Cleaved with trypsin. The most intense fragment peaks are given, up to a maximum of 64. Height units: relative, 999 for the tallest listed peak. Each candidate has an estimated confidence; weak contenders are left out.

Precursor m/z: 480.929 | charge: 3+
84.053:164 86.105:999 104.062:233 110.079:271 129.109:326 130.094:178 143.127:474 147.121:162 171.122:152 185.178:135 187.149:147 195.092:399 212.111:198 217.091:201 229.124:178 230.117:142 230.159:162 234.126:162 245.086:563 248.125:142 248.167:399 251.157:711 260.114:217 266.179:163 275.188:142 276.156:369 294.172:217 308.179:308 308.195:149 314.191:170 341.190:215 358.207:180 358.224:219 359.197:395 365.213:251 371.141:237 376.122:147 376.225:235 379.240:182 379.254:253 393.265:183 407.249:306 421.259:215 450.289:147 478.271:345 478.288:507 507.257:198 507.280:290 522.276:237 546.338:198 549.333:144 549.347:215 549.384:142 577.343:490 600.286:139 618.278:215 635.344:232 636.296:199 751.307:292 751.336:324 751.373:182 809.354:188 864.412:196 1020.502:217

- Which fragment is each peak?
  * 376.225 = y3
* 507.257 = y4
* 636.296 = y5
* 751.336 = y6
* 864.412 = y7
* 1020.502 = y9
* 421.259 = b4
* 478.271 = b5
* 577.343 = b6
* 358.207 = y3-H2O
* 359.197 = y3-NH3
* 549.347 = a6

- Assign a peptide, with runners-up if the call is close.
  AVIHGVIDEMQTK
Posterior probability: 99%

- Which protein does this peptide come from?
  Hop family outer membrane protein HopI (hopI, A0AAW8XIF6, Helicobacter pylori), residues 499 to 511 (other genes whose proteins hold it: 2).